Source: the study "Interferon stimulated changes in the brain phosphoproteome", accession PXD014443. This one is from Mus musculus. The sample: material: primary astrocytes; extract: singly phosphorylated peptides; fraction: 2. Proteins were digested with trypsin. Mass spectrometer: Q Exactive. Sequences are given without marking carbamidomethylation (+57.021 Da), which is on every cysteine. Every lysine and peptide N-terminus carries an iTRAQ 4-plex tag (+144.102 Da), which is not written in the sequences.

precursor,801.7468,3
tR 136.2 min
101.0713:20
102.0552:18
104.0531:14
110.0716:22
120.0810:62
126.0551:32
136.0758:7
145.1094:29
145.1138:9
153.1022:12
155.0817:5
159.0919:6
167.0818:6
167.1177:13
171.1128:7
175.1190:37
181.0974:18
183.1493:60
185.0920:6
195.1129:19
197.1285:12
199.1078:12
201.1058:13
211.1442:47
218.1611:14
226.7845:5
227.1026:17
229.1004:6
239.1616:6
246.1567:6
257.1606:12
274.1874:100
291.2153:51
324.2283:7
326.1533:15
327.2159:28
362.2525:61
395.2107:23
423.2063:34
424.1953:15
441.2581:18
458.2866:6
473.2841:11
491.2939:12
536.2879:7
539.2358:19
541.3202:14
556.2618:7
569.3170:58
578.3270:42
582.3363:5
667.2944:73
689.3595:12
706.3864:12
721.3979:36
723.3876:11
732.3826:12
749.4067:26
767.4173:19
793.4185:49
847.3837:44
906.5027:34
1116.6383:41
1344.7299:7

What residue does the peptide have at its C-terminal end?
K (lysine).

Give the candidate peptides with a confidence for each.
S(ph)LNQPTPPPMPILSQSEAK
Match confidence: very strong, 99%
Runners-up: none close

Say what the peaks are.
101.0713: imm. Q, 102.0552: imm. E, 104.0531: imm. M, 145.1094: cleaved tag, 167.1177: internal PP-28, 171.1128: internal PT-28, 181.0974: internal PT-18, 183.1493: internal PI-28, 195.1129: internal PP, 199.1078: internal PT, 201.1058: internal PM-28, 211.1442: internal PI, 229.1004: internal PM, 274.1874: y1-17, 291.2153: y1, 324.2283: internal PIL, 326.1533: internal PPM, 327.2159: b2-98, 362.2525: y2, 423.2063: internal PPPM, 441.2581: b3-98, 473.2841: y3-18, 491.2939: y3, 536.2879: internal PPMPI, 539.2358: b3, 569.3170: b4-98, 578.3270: y4, 667.2944: b4, 689.3595: y5-17, 706.3864: y5, 721.3979: y12(2+), 767.4173: b6-98, 793.4185: y6, 847.3837: b6-18, 906.5027: y7, 1116.6383: y9, 1344.7299: y11

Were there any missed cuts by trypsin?
None.

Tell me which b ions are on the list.
b3 and b4.

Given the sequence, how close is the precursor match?
Calculation gives m/z 801.7460, hence an error of +1.1 ppm.